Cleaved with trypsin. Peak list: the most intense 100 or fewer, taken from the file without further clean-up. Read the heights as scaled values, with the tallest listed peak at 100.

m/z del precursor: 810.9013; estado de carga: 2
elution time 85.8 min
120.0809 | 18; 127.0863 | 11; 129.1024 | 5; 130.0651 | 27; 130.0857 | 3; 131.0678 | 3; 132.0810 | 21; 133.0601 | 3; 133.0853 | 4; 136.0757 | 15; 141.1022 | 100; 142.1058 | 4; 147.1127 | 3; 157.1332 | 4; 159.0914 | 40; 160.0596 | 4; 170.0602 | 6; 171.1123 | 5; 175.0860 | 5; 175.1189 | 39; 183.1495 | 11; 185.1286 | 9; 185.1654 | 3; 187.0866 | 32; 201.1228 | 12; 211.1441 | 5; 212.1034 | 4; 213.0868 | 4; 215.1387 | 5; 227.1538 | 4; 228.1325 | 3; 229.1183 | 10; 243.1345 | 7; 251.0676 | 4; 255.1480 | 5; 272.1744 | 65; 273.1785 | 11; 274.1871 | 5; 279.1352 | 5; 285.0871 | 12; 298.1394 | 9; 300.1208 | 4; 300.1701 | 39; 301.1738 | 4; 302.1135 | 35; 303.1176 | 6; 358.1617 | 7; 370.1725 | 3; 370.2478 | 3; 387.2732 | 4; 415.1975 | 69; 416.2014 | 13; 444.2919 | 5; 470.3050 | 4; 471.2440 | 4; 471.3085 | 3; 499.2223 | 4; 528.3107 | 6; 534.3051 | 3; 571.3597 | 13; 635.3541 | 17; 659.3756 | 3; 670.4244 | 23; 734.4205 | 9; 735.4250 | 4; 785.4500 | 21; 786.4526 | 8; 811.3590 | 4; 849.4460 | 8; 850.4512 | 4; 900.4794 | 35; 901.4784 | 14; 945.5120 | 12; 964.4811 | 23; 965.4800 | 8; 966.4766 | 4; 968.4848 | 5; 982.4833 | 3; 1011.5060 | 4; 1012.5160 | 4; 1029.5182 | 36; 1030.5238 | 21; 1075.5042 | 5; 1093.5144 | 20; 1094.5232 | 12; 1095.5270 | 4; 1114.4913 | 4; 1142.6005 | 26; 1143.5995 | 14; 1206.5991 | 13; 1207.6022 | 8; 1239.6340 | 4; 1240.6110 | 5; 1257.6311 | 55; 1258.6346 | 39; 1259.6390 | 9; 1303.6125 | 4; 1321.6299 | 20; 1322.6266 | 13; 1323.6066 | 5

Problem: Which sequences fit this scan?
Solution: LWDLEDDVTM[Oxidation]LVR
Certainty: very high
Other candidates: none

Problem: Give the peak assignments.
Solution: 175.1189 -> y1, 274.1871 -> y2, 387.2732 -> y3, 534.3051 -> y4, 635.3541 -> y5, 734.4205 -> y6, 849.4460 -> y7, 964.4811 -> y8, 1093.5144 -> y9, 1206.5991 -> y10, 1321.6299 -> y11, 300.1701 -> b2, 415.1975 -> b3, 370.2478 -> y3-17, 470.3050 -> y4-64, 571.3597 -> y5-64, 670.4244 -> y6-64, 785.4500 -> y7-64, 900.4794 -> y8-64, 1029.5182 -> y9-64, 1075.5042 -> y9-18, 1142.6005 -> y10-64, 1257.6311 -> y11-64, 1303.6125 -> y11-18, 272.1744 -> a2, 358.1617 -> DLE internal, 159.0914 -> W immonium, 273.1785 -> a2 iso1, 301.1738 -> b2 iso1, 416.2014 -> b3 iso1, 735.4250 -> y6 iso1, 786.4526 -> y7-64 iso1, 850.4512 -> y7 iso1, 901.4784 -> y8-64 iso1, 965.4800 -> y8 iso1, 966.4766 -> y8 iso2, 1030.5238 -> y9-64 iso1, 1094.5232 -> y9 iso1, 1095.5270 -> y9 iso2, 1143.5995 -> y10-64 iso1, 1207.6022 -> y10 iso1, 1258.6346 -> y11-64 iso1, 1259.6390 -> y11-64 iso2, 1322.6266 -> y11 iso1

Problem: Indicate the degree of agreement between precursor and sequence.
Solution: The m/z calculates to 810.9005, so the error is +0.9 ppm.

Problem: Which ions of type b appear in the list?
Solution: b2 and b3.

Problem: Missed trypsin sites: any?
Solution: No, none.

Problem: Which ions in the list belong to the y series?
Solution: y1, y2, y3, y4, y5, y6, y7, y8, y9, y10 and y11.